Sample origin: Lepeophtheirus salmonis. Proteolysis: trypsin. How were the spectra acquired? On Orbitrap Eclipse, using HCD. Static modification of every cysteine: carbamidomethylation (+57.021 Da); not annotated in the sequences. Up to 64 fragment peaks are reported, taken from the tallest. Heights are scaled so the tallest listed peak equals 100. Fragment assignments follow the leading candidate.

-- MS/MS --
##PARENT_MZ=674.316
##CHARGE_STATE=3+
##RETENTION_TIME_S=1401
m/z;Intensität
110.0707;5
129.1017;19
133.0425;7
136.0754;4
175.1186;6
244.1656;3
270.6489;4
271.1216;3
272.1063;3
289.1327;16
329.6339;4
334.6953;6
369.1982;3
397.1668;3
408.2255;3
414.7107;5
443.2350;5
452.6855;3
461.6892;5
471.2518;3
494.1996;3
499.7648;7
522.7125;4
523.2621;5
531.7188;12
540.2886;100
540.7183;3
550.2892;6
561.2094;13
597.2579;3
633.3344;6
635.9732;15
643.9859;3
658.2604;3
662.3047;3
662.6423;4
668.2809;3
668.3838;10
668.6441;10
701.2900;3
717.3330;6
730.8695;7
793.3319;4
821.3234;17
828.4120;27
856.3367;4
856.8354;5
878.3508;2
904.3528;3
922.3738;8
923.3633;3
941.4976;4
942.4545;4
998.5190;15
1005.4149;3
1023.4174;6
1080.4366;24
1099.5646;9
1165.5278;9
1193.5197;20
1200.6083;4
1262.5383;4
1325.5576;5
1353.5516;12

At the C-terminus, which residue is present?
The residue is arginine (R).

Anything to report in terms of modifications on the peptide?
Nope.

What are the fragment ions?
mz,ion
175.1186,y(1)
443.2350,y(4)
540.2886,y(5)
270.6489,y(5)++
668.3838,y(6)
334.6953,y(6)++
828.4120,y(7)
414.7107,y(7)++
941.4976,y(8)
471.2518,y(8)++
998.5190,y(9)
499.7648,y(9)++
1099.5646,y(10)
550.2892,y(10)++
1200.6083,y(11)
730.8695,y(13)++
635.9732,y(16)+++
561.2094,b(4)
658.2604,b(5)
329.6339,b(5)++
821.3234,b(6)
922.3738,b(7)
461.6892,b(7)++
1023.4174,b(8)
1080.4366,b(9)
540.7183,b(9)++
1193.5197,b(10)
1353.5516,b(11)
523.2621,y(5)-NH3
904.3528,b(7)-H2O
452.6855,b(7)-H2O++
1005.4149,b(8)-H2O
531.7188,b(9)-H2O++
668.2809,b(11)-H2O++
793.3319,a(6)
1165.5278,a(10)
1325.5576,a(11)
668.6441,parent-NH3+++
289.1327,CK internal
133.0425,Imm-C(cam)
136.0754,Imm-Y

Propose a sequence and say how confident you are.
DRCEPYTTGLCKPGPNR
Match confidence: very strong, 99%